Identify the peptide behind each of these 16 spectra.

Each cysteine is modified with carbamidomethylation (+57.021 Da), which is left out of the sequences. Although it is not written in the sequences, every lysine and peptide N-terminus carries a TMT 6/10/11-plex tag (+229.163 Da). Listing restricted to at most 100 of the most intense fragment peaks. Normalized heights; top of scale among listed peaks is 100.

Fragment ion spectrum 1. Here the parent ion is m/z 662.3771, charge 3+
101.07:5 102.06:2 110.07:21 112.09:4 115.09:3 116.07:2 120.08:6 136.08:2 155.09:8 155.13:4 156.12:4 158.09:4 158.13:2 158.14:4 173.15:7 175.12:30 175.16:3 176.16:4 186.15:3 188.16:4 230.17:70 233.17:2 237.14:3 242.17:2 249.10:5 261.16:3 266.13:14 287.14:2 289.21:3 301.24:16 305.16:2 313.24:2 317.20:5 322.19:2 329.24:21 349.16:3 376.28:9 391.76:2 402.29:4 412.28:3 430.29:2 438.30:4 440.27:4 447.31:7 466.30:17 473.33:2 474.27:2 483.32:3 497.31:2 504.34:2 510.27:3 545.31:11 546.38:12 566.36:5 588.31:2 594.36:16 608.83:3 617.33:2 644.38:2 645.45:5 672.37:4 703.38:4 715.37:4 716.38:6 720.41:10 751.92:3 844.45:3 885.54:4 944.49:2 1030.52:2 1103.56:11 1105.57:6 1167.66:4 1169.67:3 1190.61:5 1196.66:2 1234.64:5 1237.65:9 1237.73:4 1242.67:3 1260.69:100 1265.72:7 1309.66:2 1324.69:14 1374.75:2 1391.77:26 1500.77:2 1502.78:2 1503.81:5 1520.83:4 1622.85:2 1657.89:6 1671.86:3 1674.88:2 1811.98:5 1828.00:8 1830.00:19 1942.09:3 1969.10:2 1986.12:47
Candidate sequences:
1) VHQPGCKPLSTFR (secure, 99%)
Peak labels: 101.07 imm Q; 110.07 imm H; 112.09 imm R-NH3; 120.08 imm F; 158.09 y1-NH3; 175.12 y1; 230.17 tag ion; 301.24 a1; 305.16 y2-NH3; 322.19 y2; 329.24 b1; 438.30 a2; 466.30 b2; 510.27 y4; 566.36 a3; 594.36 b3; 672.37 PGCK internal; 703.38 y6-NH3; 720.41 y6; 1237.73 a7; 1265.72 b7; 1374.75 y10-NH3; 1391.77 y10

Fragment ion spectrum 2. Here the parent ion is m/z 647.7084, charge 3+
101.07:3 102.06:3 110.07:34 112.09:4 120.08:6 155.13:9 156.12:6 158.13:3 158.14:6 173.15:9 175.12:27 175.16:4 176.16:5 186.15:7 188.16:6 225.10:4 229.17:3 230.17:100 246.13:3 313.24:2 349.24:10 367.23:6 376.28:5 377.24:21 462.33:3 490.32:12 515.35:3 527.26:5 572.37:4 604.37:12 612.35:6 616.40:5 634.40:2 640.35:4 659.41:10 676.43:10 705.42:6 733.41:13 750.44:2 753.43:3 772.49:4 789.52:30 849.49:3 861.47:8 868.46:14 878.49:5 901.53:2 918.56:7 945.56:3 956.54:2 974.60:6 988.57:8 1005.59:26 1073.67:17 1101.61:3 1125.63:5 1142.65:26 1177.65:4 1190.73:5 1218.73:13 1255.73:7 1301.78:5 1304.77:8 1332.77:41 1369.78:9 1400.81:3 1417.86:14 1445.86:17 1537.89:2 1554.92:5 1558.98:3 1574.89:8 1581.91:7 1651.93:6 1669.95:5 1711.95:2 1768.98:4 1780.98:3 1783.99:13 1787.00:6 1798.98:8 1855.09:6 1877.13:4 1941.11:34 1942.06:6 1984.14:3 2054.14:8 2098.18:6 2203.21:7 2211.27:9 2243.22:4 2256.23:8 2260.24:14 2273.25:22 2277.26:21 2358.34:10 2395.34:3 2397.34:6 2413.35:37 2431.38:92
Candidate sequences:
1) HCILDVSGNAIKR (probable, 90%)
Peak labels: 110.07 imm H; 112.09 imm R-NH3; 175.12 y1; 230.17 tag ion; 367.23 b1; 515.35 y2-NH3; 527.26 b2; 612.35 a3; 640.35 b3; 753.43 b4; 868.46 b5; 974.60 y7; 1073.67 y8; 1301.78 y10; 1574.89 y12; 1941.11 parent

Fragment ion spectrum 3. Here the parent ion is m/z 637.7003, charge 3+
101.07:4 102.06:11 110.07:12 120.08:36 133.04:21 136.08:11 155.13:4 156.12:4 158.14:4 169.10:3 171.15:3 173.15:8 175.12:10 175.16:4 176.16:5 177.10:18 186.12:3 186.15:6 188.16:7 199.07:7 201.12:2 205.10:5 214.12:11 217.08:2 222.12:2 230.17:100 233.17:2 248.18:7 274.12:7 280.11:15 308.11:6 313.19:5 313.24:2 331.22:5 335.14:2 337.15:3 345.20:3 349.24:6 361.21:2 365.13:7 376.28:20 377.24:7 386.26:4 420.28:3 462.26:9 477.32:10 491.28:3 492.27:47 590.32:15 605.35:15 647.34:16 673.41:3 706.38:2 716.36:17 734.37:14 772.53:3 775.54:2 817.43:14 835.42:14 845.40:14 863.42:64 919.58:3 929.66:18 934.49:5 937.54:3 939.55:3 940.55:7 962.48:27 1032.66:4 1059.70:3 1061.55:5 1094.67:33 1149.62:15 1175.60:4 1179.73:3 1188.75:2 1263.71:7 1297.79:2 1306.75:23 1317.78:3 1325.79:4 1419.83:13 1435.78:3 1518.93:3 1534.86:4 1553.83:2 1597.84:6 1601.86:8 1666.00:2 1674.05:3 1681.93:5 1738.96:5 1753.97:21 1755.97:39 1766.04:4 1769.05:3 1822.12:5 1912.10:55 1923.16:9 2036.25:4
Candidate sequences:
1) FDLPDMKETK (secure, 99%)
Peak labels: 102.06 imm E; 120.08 imm F; 230.17 tag ion; 349.24 a1; 376.28 y1; 377.24 b1; 477.32 y2; 492.27 b2; 605.35 b3; 817.43 b5; 1094.67 y5; 1306.75 y7; 1419.83 y8; 1534.86 y9

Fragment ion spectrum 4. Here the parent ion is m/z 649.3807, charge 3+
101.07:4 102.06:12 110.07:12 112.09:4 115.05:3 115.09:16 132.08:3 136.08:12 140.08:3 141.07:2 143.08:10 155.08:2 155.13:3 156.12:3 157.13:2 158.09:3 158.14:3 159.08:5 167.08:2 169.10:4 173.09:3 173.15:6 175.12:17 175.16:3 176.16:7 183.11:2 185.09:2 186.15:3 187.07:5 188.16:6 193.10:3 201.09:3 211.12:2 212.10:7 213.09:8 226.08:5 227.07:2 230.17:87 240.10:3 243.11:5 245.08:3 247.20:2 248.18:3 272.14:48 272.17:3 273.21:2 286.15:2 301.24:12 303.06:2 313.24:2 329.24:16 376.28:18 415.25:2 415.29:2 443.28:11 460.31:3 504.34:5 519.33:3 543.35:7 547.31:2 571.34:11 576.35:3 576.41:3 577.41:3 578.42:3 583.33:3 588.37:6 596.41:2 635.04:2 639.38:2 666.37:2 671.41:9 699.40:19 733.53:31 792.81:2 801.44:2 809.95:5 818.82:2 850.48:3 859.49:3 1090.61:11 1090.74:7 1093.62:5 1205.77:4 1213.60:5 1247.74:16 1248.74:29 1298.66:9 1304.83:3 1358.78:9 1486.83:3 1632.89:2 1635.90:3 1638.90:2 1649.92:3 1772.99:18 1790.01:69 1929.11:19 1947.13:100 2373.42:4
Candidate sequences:
1) VNQQPNTSDKK (secure, 99%)
Peak labels: 101.07 imm Q; 230.17 tag ion; 301.24 a1; 329.24 b1; 376.28 y1; 415.29 a2; 443.28 b2; 543.35 a3; 571.34 b3; 671.41 a4; 699.40 b4; 733.53 y2; 1213.60 b9; 1247.74 y7; 1358.78 y8-NH3; 1486.83 y9-NH3

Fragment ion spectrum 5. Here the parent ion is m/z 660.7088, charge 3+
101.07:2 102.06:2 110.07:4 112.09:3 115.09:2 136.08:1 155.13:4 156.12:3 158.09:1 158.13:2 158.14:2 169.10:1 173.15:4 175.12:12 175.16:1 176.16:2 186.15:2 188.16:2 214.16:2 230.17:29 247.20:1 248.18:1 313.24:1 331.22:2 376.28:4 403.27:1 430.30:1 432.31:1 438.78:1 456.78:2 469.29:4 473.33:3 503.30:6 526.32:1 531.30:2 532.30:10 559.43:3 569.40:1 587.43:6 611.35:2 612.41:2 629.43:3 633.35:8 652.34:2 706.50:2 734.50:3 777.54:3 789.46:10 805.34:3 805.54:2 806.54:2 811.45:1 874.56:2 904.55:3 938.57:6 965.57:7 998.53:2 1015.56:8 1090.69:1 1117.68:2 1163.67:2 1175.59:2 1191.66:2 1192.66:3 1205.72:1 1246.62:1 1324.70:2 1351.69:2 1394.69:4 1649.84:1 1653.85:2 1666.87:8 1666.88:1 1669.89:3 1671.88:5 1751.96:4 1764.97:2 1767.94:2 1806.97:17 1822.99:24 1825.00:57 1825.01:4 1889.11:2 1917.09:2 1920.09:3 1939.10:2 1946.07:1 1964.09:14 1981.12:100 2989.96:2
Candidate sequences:
1) KFACPECPKR (secure, 99%)
Peak labels: 102.06 imm E; 112.09 imm R-NH3; 158.09 y1-NH3; 175.12 y1; 230.17 tag ion; 403.27 b3^2; 559.43 a1; 587.43 b1; 612.41 y3-NH3; 629.43 y3; 706.50 a2; 734.50 b2; 777.54 a3; 789.46 y4; 805.54 b3; 965.57 b4; 998.53 y6-NH3; 1015.56 y6; 1163.67 a6; 1175.59 y7; 1191.66 b6; 1192.66 b6 iso1; 1246.62 y8; 1351.69 b7

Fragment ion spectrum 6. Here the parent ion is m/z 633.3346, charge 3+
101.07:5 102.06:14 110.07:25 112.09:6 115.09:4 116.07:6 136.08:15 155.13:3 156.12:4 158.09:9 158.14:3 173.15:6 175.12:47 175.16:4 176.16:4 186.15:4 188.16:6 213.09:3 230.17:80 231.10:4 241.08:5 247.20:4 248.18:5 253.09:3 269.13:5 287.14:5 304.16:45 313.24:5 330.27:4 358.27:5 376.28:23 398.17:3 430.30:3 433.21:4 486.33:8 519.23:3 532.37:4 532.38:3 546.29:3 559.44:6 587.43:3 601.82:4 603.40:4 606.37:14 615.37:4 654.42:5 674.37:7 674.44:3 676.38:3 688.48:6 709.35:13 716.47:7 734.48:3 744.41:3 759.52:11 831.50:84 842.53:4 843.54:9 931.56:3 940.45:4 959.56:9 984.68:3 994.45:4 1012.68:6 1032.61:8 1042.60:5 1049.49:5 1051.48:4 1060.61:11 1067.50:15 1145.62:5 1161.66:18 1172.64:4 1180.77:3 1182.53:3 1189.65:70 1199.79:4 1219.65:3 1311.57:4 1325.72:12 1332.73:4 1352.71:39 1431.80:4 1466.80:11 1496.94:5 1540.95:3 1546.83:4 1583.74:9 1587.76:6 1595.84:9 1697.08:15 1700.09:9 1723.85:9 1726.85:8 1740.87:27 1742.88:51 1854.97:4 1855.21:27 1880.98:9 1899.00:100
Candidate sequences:
1) KEDGEFWMELR (probable, 85%)
2) KEDGEFWMLER (outside chance, 5%)
These differ by one swap of neighbours.
Peak labels under the best match: 102.06 imm E; 112.09 imm R-NH3; 158.09 y1-NH3; 175.12 y1; 230.17 tag ion; 559.44 a1; 587.43 b1; 688.48 a2; 716.47 b2; 831.50 b3; 1049.49 y8-H2O; 1067.50 y8; 1182.53 y9; 1311.57 y10

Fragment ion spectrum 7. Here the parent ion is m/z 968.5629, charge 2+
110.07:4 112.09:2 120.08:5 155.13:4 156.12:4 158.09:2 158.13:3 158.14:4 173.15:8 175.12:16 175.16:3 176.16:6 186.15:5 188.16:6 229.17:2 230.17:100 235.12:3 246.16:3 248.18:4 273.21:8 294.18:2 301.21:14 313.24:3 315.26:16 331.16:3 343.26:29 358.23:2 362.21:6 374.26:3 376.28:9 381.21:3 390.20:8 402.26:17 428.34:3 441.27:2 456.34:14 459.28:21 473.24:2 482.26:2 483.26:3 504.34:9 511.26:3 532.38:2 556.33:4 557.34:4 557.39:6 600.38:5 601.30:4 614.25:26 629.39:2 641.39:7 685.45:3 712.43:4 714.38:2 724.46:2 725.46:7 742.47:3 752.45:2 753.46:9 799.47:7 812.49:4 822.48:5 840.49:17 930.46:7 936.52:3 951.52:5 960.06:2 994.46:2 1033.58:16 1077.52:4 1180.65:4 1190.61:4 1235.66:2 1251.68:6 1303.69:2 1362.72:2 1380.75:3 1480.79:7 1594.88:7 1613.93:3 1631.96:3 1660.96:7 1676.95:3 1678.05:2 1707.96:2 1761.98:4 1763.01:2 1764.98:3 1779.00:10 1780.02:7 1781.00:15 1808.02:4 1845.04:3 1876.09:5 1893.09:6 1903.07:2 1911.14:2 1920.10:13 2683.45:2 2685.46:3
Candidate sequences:
1) LLTQGFTNWNKR (secure, 99%)
Peak labels: 112.09 imm R-NH3; 120.08 imm F; 158.09 y1-NH3; 175.12 y1; 230.17 tag ion; 315.26 a1; 343.26 b1; 428.34 a2; 456.34 b2; 532.38 y2; 557.39 b3; 629.39 y3-NH3; 685.45 b4; 724.46 b5-H2O; 742.47 b5; 1251.68 y8; 1362.72 y9-NH3; 1480.79 y10

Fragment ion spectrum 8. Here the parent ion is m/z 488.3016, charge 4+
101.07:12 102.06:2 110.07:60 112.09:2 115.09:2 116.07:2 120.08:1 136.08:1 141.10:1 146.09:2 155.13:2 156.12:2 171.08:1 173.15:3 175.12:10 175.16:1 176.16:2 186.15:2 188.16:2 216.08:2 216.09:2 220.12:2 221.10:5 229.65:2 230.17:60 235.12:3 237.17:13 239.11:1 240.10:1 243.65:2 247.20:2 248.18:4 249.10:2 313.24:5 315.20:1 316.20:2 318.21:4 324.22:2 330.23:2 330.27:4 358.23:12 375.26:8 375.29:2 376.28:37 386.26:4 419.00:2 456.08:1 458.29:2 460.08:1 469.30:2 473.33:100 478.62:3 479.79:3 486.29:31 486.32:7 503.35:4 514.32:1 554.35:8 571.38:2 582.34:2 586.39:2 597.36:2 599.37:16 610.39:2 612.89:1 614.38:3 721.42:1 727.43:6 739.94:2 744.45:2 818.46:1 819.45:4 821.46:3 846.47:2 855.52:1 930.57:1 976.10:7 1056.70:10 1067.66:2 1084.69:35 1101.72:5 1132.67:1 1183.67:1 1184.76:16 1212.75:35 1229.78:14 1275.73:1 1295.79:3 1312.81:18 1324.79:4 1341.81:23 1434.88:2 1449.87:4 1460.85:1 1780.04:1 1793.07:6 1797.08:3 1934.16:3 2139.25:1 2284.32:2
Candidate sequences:
1) QQLQKQQHPK (secure, 99%)
Peak labels: 101.07 imm Q; 110.07 imm H; 230.17 tag ion; 235.12 HP internal; 237.17 y2^2; 330.23 a1; 358.23 b1; 376.28 y1; 458.29 a2; 473.33 y2; 486.29 b2; 486.32 QK internal; 571.38 a3; 582.34 b3-NH3; 599.37 b3; 610.39 y3; 614.38 QKQ internal; 721.42 y4-NH3; 727.43 b4; 1056.70 a5; 1067.66 b5-NH3; 1084.69 b5; 1184.76 a6; 1212.75 b6; 1460.85 b8-NH3

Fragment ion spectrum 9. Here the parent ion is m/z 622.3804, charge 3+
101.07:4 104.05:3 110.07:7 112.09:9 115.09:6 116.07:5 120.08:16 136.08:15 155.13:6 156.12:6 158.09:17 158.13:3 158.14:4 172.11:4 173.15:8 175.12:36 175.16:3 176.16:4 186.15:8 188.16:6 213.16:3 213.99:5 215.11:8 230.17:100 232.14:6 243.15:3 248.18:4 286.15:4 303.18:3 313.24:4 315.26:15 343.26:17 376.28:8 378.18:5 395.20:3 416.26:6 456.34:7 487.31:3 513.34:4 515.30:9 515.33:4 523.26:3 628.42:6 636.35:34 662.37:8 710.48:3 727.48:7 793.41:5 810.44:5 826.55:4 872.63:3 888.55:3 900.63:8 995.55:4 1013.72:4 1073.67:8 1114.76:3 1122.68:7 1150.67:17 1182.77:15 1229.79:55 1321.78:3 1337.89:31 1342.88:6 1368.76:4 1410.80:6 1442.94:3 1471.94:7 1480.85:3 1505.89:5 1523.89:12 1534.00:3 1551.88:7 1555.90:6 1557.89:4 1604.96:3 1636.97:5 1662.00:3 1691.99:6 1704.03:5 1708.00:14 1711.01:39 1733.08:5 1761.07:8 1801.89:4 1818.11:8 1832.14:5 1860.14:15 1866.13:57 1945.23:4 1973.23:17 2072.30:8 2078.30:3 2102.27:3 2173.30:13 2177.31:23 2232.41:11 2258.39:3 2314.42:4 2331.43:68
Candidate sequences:
1) ILSKLTDIQYGR (secure, 99%)
Peak labels: 101.07 imm Q; 112.09 imm R-NH3; 136.08 imm Y; 158.09 y1-NH3; 175.12 y1; 215.11 y2-NH3; 230.17 tag ion; 232.14 y2; 315.26 a1; 343.26 b1; 378.18 y3-NH3; 395.20 y3; 456.34 b2; 523.26 y4; 636.35 y5; 872.63 a4; 900.63 b4; 1013.72 b5; 1114.76 b6; 1229.79 b7; 1342.88 b8

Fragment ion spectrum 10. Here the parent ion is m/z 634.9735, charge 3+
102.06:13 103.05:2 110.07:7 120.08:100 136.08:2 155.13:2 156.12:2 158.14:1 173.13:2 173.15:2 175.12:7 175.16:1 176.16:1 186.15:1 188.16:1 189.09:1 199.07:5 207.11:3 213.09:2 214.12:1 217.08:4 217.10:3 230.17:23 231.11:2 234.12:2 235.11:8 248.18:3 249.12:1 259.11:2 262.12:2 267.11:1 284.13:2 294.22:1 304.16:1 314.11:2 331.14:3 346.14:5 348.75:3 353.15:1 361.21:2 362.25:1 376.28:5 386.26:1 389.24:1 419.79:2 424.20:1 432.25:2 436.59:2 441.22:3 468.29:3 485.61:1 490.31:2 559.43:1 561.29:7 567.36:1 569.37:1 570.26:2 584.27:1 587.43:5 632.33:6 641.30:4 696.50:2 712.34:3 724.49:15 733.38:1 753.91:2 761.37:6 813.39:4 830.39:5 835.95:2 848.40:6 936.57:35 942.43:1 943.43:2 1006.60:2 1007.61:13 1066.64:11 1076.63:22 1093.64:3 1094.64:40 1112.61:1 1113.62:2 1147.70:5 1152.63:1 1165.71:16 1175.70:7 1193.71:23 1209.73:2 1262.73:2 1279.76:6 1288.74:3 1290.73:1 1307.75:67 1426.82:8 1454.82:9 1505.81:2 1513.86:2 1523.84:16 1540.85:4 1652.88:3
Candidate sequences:
1) MAEAESLETAAEHER (probable, 90%)
Peak labels: 102.06 imm E; 110.07 imm H; 175.12 y1; 230.17 tag ion; 304.16 y2; 361.21 b1; 424.20 y3-NH3; 432.25 b2; 441.22 y3; 561.29 b3; 570.26 y4; 632.33 b4; 641.30 y5; 712.34 y6; 733.38 a5; 761.37 b5; 813.39 y7; 830.39 b6-H2O; 848.40 b6; 942.43 y8

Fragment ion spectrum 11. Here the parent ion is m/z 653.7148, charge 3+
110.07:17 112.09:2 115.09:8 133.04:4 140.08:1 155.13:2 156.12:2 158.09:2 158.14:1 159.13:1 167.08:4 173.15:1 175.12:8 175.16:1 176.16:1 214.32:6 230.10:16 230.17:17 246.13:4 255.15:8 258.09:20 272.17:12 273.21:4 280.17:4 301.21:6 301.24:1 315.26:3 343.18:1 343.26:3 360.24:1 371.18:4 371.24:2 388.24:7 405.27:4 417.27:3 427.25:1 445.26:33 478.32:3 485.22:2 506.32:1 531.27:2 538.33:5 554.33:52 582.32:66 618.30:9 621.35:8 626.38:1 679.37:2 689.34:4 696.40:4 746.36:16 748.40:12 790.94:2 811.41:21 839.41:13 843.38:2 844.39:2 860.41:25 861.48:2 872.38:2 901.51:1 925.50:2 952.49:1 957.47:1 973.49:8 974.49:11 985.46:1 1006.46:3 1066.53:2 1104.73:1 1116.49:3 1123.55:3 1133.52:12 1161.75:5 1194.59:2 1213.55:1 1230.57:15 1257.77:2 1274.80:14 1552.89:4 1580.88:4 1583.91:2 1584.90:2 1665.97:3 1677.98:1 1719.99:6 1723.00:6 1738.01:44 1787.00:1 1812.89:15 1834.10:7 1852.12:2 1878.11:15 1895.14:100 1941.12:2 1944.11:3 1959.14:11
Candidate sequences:
1) LYDSM[+15.9949]KGKGTR (probable, 90%)
Peak labels: 112.09 imm R-NH3; 158.09 y1-NH3; 175.12 y1; 230.17 tag ion; 315.26 a1; 343.26 b1; 478.32 a2; 506.32 b2; 621.35 b3; 626.38 y7^2; 1104.73 y6; 1274.80 y8-CH4SO; 1552.89 y10-CH4SO; 1665.97 b9-H2O; 1959.14 parent

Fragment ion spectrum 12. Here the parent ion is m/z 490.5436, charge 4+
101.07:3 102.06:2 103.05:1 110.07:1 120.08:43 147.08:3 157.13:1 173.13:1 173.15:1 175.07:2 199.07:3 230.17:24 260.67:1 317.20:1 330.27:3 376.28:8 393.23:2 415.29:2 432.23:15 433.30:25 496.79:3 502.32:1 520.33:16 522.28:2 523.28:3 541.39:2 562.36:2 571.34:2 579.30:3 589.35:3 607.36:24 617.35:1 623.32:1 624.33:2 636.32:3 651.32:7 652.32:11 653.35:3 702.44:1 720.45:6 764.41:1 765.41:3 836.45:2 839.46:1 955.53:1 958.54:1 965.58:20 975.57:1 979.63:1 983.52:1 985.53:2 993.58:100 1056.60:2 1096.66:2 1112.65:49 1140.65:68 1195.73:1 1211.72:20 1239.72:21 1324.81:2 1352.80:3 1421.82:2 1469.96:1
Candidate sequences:
1) SDFGKFVLSSGK (secure, 99%)
Peak labels: 120.08 imm F; 147.08 SS-CO internal; 175.07 SS internal; 230.17 tag ion; 260.67 y3^2; 317.20 b1; 376.28 y1; 415.29 y2-H2O; 432.23 b2; 433.30 y2; 502.32 y3-H2O; 520.33 y3; 562.36 FGK internal; 579.30 b3; 589.35 y4-H2O; 607.36 y4; 636.32 b4; 702.44 y5-H2O; 720.45 y5; 965.58 a5; 975.57 b5-H2O; 993.58 b5; 1112.65 a6; 1140.65 b6; 1211.72 a7; 1239.72 b7; 1324.81 a8; 1352.80 b8; 1421.82 b9-H2O

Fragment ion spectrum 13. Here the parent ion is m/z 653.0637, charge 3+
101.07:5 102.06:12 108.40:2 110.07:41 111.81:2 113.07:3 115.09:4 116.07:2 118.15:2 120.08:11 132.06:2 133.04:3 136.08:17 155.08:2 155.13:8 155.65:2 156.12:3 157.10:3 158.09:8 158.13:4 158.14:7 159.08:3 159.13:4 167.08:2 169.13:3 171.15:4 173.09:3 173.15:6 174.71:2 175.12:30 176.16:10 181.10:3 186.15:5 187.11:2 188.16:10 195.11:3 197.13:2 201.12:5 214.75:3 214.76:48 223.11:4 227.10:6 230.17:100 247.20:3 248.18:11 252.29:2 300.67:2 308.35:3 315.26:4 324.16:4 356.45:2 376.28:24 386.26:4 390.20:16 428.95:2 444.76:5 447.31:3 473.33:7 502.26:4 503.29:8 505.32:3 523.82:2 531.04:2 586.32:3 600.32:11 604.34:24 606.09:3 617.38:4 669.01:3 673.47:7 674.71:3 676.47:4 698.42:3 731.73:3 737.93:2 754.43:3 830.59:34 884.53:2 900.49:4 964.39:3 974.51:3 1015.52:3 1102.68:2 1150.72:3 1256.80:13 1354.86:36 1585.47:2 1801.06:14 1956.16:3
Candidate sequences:
1) CLTPPESIPKK (secure, 98%)
Peak labels: 102.06 imm E; 133.04 imm C(cam); 230.17 tag ion; 376.28 y1; 390.20 b1; 503.29 b2; 586.32 b3-H2O; 604.34 b3; 830.59 y3; 1256.80 y7

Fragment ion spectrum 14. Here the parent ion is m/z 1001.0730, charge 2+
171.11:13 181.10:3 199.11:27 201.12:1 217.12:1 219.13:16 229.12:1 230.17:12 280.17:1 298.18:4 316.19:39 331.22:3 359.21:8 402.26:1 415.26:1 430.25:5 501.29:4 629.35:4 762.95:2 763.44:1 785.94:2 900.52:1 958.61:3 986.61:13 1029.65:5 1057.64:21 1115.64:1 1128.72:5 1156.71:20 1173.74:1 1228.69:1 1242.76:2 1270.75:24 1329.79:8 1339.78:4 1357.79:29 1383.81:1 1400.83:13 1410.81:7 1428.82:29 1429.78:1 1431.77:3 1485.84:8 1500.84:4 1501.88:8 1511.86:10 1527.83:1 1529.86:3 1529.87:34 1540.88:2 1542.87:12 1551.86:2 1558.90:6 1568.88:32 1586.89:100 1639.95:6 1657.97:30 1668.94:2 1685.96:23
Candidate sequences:
1) EAAQKAVNSATGVPTV (secure, 99%)
Peak labels: 171.11 AV internal; 181.10 PT-H2O internal; 199.11 PT internal; 201.12 y2-H2O; 219.13 y2; 230.17 tag ion; 298.18 y3-H2O; 316.19 y3; 331.22 a1; 359.21 b1; 402.26 a2; 415.26 y4; 430.25 b2; 501.29 b3; 629.35 b4; 958.61 a5; 986.61 b5; 1029.65 a6; 1057.64 b6; 1128.72 a7; 1156.71 b7; 1242.76 a8; 1270.75 b8; 1329.79 a9; 1339.78 b9-H2O; 1357.79 b9; 1400.83 a10; 1410.81 b10-H2O; 1428.82 b10; 1501.88 a11; 1511.86 b11-H2O; 1529.87 b11; 1558.90 a12; 1568.88 b12-H2O; 1586.89 b12; 1657.97 a13; 1668.94 b13-NH3; 1685.96 b13

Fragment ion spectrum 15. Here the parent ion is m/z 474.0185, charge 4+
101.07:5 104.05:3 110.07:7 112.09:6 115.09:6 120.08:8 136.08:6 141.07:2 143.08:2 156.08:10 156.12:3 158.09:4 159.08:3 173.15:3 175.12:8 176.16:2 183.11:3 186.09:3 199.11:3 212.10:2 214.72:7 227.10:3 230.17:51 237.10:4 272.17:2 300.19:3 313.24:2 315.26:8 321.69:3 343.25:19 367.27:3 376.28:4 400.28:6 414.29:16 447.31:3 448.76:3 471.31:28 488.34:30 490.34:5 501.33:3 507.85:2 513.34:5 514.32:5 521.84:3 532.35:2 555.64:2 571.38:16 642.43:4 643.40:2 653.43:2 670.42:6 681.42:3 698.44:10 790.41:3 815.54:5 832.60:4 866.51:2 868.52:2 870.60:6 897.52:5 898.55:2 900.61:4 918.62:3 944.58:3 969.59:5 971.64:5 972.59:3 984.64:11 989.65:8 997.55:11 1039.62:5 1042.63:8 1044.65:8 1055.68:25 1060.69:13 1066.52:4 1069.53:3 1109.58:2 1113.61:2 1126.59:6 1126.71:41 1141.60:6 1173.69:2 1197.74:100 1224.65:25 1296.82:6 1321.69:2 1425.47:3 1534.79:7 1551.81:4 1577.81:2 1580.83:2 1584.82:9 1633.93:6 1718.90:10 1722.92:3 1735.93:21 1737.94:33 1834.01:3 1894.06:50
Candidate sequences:
1) LGNRPEMNYKGR (probable, 90%)
Peak labels: 104.05 imm M; 112.09 imm R-NH3; 136.08 imm Y; 158.09 y1-NH3; 175.12 y1; 230.17 tag ion; 315.26 a1; 343.25 b1; 400.28 b2; 448.76 b6^2; 514.32 b3; 642.43 a4; 670.42 b4; 866.51 y5; 997.55 y6; 1113.61 a8; 1126.59 y7; 1141.60 b8

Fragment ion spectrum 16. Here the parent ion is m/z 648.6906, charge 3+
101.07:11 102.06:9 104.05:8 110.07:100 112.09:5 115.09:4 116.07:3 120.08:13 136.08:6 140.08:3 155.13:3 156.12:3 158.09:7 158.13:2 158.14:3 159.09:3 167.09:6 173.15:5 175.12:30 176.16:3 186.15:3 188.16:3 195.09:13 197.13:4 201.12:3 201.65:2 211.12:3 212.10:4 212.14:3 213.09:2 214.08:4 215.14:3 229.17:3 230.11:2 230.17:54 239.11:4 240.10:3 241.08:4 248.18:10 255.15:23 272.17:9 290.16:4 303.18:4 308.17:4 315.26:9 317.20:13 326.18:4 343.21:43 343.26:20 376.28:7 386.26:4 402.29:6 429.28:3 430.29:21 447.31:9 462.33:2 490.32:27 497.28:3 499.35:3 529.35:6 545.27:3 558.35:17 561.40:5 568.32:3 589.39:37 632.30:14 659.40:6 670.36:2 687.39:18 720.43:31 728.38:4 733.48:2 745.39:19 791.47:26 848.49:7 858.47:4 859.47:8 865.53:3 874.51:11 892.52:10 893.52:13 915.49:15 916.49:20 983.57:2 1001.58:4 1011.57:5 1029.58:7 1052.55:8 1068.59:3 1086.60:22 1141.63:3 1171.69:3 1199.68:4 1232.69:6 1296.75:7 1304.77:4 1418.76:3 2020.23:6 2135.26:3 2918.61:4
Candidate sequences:
1) IFVMATHGLLSSDAPR (secure, 99%)
Peak labels: 104.05 imm M; 110.07 imm H; 112.09 imm R-NH3; 120.08 imm F; 158.09 y1-NH3; 167.09 HG-CO internal; 175.12 y1; 195.09 HG internal; 201.12 LS internal; 211.12 TH-CO internal; 230.17 tag ion; 239.11 TH internal; 255.15 y2-NH3; 272.17 y2; 308.17 HGL internal; 315.26 a1; 326.18 y3-NH3; 343.21 y3; 343.26 b1; 462.33 a2; 490.32 b2; 545.27 y5; 561.40 a3; 589.39 b3; 632.30 y6; 720.43 b4; 745.39 y7; 791.47 b5; 858.47 y8; 874.51 b6-H2O; 892.52 b6; 915.49 y9; 1001.58 a7; 1011.57 b7-H2O; 1029.58 b7; 1052.55 y10; 1068.59 b8-H2O; 1086.60 b8; 1171.69 a9; 1199.68 b9

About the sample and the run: The sample was prepared from Homo sapiens. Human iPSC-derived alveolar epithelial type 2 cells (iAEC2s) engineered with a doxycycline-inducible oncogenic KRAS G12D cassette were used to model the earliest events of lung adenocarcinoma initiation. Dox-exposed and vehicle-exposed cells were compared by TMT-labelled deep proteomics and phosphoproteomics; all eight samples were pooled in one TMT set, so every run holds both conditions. The proteins had been digested by trypsin. Data acquired on Q Exactive HF-X. Fragment m/z values are singly charged equivalents where a charge could be assigned, and as recorded otherwise.